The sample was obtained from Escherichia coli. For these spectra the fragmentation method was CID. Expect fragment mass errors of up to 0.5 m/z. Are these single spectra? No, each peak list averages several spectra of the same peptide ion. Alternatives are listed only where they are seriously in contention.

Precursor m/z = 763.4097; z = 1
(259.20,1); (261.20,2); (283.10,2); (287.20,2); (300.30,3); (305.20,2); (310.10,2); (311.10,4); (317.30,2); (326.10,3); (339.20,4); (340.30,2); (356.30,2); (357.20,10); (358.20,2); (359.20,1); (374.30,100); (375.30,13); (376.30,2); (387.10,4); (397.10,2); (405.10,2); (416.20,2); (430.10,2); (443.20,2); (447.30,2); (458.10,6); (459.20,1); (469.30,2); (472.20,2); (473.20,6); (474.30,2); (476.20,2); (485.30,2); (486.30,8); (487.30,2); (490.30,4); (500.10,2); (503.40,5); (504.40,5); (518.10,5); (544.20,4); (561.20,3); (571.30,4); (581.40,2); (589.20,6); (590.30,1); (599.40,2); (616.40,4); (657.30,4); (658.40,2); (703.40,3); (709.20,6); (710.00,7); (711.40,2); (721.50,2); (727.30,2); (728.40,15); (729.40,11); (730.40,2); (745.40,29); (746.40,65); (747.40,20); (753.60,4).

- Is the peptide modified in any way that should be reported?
  No modification to report.

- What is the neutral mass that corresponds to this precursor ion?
  762.402 Da, where the mass equals 1 times (m/z − 1.00728).

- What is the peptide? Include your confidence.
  {"FLEGAAR": "high"}

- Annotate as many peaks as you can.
  357.20 -> y4-NH3 | 358.20 -> y4-NH3 M+1 | 374.30 -> y4 | 375.30 -> y4 M+1 | 745.40 -> prec-H2O | 746.40 -> prec-NH3

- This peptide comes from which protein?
  ATP synthase subunit c (atpE, P68699), residues 35 to 41.

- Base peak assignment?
  The peak at m/z 374.30 is y4: the last 4 residues (GAAR), charge 1+.

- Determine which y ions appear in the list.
  y4.